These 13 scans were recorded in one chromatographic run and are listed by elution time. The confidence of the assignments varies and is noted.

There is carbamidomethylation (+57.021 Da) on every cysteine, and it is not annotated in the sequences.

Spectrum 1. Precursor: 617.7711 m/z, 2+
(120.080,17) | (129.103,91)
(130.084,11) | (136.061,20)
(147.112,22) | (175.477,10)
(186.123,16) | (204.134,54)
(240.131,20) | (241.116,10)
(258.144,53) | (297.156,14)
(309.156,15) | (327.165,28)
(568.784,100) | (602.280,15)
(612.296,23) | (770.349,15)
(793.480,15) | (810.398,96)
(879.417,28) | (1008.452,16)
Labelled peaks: [(568.78, "p-H3PO4²⁺"), (810.40, "y(8)"), (129.10, "y(1)-H2O"), (204.13, "y(2)"), (258.14, "b(2)"), (879.42, "y(9)-H3PO4"), (327.17, "b(3)-H3PO4"), (612.30, "y(6)"), (147.11, "y(1)"), (240.13, "b(2)-H2O"), (120.08, "imm. F"), (186.12, "y(2)-H2O"), (1008.45, "y(10)-H3PO4"), (130.08, "y(1)-NH3"), (241.12, "b(2)-NH3")]
First choice: KES[Phospho]PTSSSFGK, probability 99%
Formula: C49H80N13O22P
Monoisotopic mass: 1233.5278 Da
Precursor error: -0.2 ppm
Share of listed intensity explained: 85%
Neutral mass: 1233.528 Da

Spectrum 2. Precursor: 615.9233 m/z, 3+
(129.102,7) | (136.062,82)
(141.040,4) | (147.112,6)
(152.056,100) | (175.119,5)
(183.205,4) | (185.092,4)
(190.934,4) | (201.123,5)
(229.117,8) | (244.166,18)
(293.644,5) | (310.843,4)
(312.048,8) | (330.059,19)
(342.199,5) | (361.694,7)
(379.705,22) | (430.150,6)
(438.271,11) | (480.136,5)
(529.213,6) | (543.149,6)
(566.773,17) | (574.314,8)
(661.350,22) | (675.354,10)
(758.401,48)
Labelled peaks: [(758.40, "y(7)"), (661.35, "y(6)"), (379.71, "y(7)²⁺"), (244.17, "y(2)"), (574.31, "y(5)"), (129.10, "y(1)-H2O"), (147.11, "y(1)")]
First choice: T[Phospho]QSSSCEDLPSTTQPK, probability 40%; else TQS[Phospho]SSCEDLPSTTQPK, probability 20%; else TQSS[Phospho]SCEDLPSTTQPK, probability 15%; else TQSSS[Phospho]CEDLPSTTQPK, probability 10%
The fragments leave the site open.
Neutral mass: 1844.748 Da

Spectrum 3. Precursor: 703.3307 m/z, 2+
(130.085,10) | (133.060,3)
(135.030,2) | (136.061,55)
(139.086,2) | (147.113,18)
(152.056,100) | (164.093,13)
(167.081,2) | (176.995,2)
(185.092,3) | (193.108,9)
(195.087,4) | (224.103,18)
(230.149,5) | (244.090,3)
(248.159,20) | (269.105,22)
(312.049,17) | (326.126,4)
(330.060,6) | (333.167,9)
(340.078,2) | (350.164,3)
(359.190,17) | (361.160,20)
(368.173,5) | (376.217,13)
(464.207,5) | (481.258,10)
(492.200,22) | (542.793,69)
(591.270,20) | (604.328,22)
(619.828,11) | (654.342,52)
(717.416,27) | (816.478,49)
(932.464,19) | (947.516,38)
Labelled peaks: [(542.79, "y(9)²⁺"), (654.34, "p-H3PO4²⁺"), (816.48, "y(7)"), (947.52, "y(8)"), (717.42, "y(6)"), (604.33, "y(5)"), (269.11, "int. HM"), (492.20, "b(5)-H3PO4"), (591.27, "b(6)-H3PO4"), (361.16, "b(4)-H3PO4"), (248.16, "y(2)"), (932.46, "b(9)-H3PO4"), (224.10, "b(3)-H3PO4"), (147.11, "y(1)"), (359.19, "y(3)-NH3"), (376.22, "y(3)"), (619.83, "y(11)²⁺"), (481.26, "int. HMVI"), (130.09, "y(1)-NH3"), (368.17, "int. HMV"), (230.15, "y(2)-H2O"), (326.13, "int. GHM"), (195.09, "int. GH"), (244.09, "int. DQ"), (167.08, "b(2)-H3PO4")]
First choice: S[Phospho]PGHMVILDQTK, probability 99%
Formula: C57H97N16O21PS
Monoisotopic mass: 1404.6473 Da
Precursor error: -0.3 ppm
Share of listed intensity explained: 68%
Neutral mass: 1404.647 Da

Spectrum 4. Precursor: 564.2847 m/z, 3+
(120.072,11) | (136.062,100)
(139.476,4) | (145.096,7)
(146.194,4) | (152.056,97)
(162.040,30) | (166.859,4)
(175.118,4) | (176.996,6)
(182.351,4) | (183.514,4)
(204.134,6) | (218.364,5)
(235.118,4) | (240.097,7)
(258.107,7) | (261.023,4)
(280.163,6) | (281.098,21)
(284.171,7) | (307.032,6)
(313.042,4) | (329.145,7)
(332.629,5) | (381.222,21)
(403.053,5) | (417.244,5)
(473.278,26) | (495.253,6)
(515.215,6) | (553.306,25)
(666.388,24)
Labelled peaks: [(473.28, "y(9)-H3PO4²⁺"), (553.31, "y(5)"), (666.39, "y(6)"), (381.22, "y(3)"), (284.17, "y(2)"), (329.15, "b(4)-H2O"), (258.11, "b(3)-H2O")]
First choice: SSTAISTS[Phospho]PLLTAPHK, probability 85%
Formula: C70H120N19O27P
Monoisotopic mass: 1689.8339 Da
Precursor error: -0.9 ppm
Share of listed intensity explained: 24%
Neutral mass: 1689.832 Da

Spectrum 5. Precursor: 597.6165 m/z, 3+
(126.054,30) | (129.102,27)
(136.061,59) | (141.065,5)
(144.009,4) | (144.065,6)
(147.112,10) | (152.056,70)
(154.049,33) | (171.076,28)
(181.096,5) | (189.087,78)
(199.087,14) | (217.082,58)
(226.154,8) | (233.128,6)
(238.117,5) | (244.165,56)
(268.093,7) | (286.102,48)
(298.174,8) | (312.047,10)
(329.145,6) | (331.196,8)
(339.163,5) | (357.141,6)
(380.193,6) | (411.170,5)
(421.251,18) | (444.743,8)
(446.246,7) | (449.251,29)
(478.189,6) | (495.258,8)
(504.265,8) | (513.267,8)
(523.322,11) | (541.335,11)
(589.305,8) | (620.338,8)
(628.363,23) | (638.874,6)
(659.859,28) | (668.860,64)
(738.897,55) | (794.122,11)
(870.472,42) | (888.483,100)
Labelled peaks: [(888.48, "y(8)"), (189.09, "a(2)"), (668.86, "y(12)²⁺"), (217.08, "b(2)"), (244.17, "y(2)"), (738.90, "y(14)-H3PO4²⁺"), (286.10, "b(3)-H3PO4"), (870.47, "y(8)-H2O"), (449.25, "int. PTLH"), (659.86, "y(12)-H2O²⁺"), (129.10, "y(1)-H2O"), (628.36, "y(6)"), (523.32, "y(5)-H2O"), (541.34, "y(5)"), (147.11, "y(1)"), (226.15, "y(2)-H2O"), (331.20, "y(3)"), (504.27, "y(9)-H2O²⁺"), (513.27, "y(9)²⁺"), (620.34, "y(11)²⁺"), (298.17, "int. SPL"), (444.74, "y(8)²⁺"), (357.14, "b(4)-H3PO4")]
First choice: SES[Phospho]APTLHPYSPLSPK, probability 85%; else SESAPT[Phospho]LHPYSPLSPK, probability 10%
The fragments leave the site open.
Formula: C77H120N19O28P
Monoisotopic mass: 1789.8288 Da
Precursor error: -0.6 ppm
Share of listed intensity explained: 66%
Neutral mass: 1789.828 Da

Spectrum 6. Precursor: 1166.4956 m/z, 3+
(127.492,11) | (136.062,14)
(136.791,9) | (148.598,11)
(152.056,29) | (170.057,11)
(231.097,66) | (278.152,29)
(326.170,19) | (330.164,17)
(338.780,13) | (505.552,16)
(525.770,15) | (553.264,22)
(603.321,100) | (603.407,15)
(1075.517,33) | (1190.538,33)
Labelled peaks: [(603.32, "y(5)"), (231.10, "b(2)"), (1075.52, "y(9)"), (1190.54, "y(10)"), (278.15, "y(2)"), (553.26, "b(6)-H3PO4"), (326.17, "int. EVP"), (330.16, "b(3)")]
First choice: TEVPGS[Phospho]PAGTEGNCQEATGPSTVDTQNEPLDMK, probability 40%; else TEVPGSPAGTEGNCQEATGPS[Phospho]TVDTQNEPLDMK, probability 5%
The fragments leave the site open.
Neutral mass: 3496.465 Da

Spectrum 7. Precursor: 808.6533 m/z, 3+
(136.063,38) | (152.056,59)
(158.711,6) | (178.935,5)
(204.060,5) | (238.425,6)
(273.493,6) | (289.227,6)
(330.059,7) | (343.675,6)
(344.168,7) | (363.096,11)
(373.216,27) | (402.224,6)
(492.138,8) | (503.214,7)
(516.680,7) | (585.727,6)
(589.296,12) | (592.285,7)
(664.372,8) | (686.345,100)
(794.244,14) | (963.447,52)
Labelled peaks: [(686.35, "y(6)"), (963.45, "y(9)"), (373.22, "y(3)"), (589.30, "y(5)"), (363.10, "b(3)"), (492.14, "b(4)"), (343.68, "y(6)²⁺")]
First choice: SCDELS[Phospho]PVS[Phospho]PTQGGYPSEPTR, probability 75%; else SCDELS[Phospho]PVSPT[Phospho]QGGYPSEPTR, probability 5%; else SCDELSPVS[Phospho]PT[Phospho]QGGYPSEPTR, probability 5%
The fragments leave the site open.
Neutral mass: 2422.938 Da

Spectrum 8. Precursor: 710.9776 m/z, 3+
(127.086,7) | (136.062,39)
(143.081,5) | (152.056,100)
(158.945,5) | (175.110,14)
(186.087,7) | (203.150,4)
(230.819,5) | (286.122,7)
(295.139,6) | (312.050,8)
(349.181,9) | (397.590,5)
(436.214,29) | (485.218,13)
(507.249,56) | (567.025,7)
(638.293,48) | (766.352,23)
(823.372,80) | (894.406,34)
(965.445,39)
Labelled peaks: [(823.37, "y(8)"), (507.25, "y(5)"), (638.29, "y(6)"), (965.45, "y(10)"), (894.41, "y(9)"), (436.21, "y(4)"), (766.35, "y(7)"), (349.18, "y(3)"), (186.09, "int. GQ"), (286.12, "b(3)-H2O"), (143.08, "int. AA")]
First choice: AMTLS[Phospho]PQEEVAAGQMASSSR, probability 75%; else AMT[Phospho]LSPQEEVAAGQMASSSR, probability 15%
The fragments leave the site open.
Neutral mass: 2129.911 Da

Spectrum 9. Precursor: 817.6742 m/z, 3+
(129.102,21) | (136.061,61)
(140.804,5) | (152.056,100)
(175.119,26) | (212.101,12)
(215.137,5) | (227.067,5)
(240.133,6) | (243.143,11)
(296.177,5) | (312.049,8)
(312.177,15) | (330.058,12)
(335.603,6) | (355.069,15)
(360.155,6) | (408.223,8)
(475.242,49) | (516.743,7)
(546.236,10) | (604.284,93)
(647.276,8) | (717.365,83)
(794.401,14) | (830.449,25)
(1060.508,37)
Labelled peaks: [(604.28, "y(4)"), (717.37, "y(5)"), (475.24, "y(3)"), (1060.51, "y(8)"), (175.12, "y(1)"), (830.45, "y(6)"), (312.18, "y(2)"), (243.14, "b(2)"), (647.28, "b(11)-H3PO4²⁺"), (215.14, "int. IT")]
First choice: KNS[Phospho]ITEIS[Phospho]DNEDDLLEYHR, probability 40%; else KNSIT[Phospho]EIS[Phospho]DNEDDLLEYHR, probability 25%; else KNS[Phospho]IT[Phospho]EISDNEDDLLEYHR, probability 25%
The fragments leave the site open.
Neutral mass: 2450.001 Da

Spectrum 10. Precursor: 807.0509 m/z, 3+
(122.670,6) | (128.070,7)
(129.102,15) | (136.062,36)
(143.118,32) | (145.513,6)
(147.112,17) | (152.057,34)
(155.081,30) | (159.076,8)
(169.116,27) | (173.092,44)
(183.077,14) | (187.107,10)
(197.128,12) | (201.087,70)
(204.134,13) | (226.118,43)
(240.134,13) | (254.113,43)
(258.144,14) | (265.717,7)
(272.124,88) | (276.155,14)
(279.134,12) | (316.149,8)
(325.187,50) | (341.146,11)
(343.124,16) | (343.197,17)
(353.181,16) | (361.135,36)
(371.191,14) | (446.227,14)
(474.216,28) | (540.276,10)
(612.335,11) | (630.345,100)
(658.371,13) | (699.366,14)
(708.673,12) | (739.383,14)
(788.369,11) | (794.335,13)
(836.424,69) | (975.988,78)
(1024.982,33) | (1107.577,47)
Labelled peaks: [(630.35, "y(6)"), (272.12, "b(3)"), (975.99, "y(19)-H3PO4²⁺"), (201.09, "b(2)"), (836.42, "y(8)-H3PO4"), (1107.58, "y(11)-H3PO4"), (173.09, "a(2)"), (254.11, "b(3)-H2O"), (361.14, "int. SASD"), (1024.98, "y(19)²⁺"), (155.08, "int. PG"), (343.20, "a(4)"), (147.11, "y(1)"), (353.18, "b(4)-H2O"), (129.10, "y(1)-H2O"), (258.14, "y(2)-H2O"), (739.38, "y(14)-H3PO4²⁺"), (371.19, "b(4)"), (699.37, "y(7)-H3PO4"), (276.16, "y(2)"), (183.08, "b(2)-H2O"), (788.37, "y(14)²⁺"), (612.34, "y(6)-H2O"), (187.11, "int. VS"), (316.15, "int. SDI"), (159.08, "int. SA")]
First choice: EAAVSASDILQESAIHS[Phospho]PGTVEK, probability 90%
Formula: C99H164N27O41P
Monoisotopic mass: 2418.1316 Da
Precursor error: -0.3 ppm
Share of listed intensity explained: 67%
Neutral mass: 2418.131 Da

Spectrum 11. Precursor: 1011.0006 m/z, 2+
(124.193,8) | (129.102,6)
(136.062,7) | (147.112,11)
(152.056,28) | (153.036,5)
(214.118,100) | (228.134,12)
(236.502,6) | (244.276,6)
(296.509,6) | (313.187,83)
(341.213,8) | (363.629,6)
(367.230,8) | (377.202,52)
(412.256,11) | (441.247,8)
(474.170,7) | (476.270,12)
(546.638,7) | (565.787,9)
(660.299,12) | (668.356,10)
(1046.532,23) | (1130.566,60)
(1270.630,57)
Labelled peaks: [(214.12, "b(2)"), (313.19, "b(3)"), (1130.57, "y(10)"), (1270.63, "y(12)-H3PO4"), (377.20, "y(3)"), (228.13, "int. VQ"), (476.27, "y(4)"), (147.11, "y(1)"), (412.26, "b(4)"), (565.79, "y(10)²⁺"), (441.25, "int. NVVQ"), (129.10, "y(1)-H2O")]
First choice: VNVVQLAS[Phospho]PSENNLVTEK, probability 90%
Formula: C83H142N23O33P
Monoisotopic mass: 2019.9878 Da
Precursor error: -0.6 ppm
Share of listed intensity explained: 74%
Neutral mass: 2019.987 Da

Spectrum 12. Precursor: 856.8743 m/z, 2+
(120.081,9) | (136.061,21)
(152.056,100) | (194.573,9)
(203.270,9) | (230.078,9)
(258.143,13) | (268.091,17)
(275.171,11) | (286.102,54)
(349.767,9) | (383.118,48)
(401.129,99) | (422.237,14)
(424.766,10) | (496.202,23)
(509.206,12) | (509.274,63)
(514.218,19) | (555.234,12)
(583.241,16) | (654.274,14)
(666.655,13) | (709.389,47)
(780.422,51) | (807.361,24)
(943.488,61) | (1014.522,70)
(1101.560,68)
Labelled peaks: [(401.13, "b(4)-H3PO4"), (1014.52, "y(9)"), (1101.56, "y(10)"), (509.27, "y(4)"), (943.49, "y(8)"), (286.10, "b(3)-H3PO4"), (780.42, "y(7)"), (709.39, "y(6)"), (514.22, "b(5)-H3PO4"), (422.24, "y(3)"), (258.14, "y(2)-NH3"), (275.17, "y(2)"), (120.08, "imm. F")]
First choice: SS[Phospho]EDLSAYASISFQK, probability 55%; else S[Phospho]SEDLSAYASISFQK, probability 45%
The fragments leave the site open.
Neutral mass: 1711.734 Da

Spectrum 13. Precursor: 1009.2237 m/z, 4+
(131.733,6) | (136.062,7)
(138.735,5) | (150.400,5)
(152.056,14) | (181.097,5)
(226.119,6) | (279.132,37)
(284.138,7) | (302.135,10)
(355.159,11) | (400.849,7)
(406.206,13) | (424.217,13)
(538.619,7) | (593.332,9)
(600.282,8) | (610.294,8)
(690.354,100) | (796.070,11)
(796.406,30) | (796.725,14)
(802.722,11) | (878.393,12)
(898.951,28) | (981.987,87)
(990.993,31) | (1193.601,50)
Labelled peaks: [(690.35, "y(6)"), (981.99, "y(18)-H3PO4²⁺"), (1193.60, "y(23)-H3PO4²⁺"), (898.95, "y(16)²⁺"), (424.22, "int. PAPAS"), (355.16, "int. PQE"), (302.14, "b(3)"), (284.14, "int. PW"), (226.12, "int. PQ")]
First choice: TEAPAPASSTPQEPWPGPTAPS[Phospho]PTSRPPWAVDPAFAER, probability 50%; else TEAPAPASSTPQEPWPGPT[Phospho]APSPTSRPPWAVDPAFAER, probability 5%
The fragments leave the site open.
Neutral mass: 4032.866 Da

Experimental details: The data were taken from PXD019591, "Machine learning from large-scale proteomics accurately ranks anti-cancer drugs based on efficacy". Organism: Homo sapiens. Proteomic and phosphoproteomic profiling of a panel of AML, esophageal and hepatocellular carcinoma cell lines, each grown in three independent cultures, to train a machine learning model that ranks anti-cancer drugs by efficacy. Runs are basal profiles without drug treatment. Sample details: material: cancer cell line. The proteins underwent trypsin digestion. Analysis was carried out on Q Exactive Plus.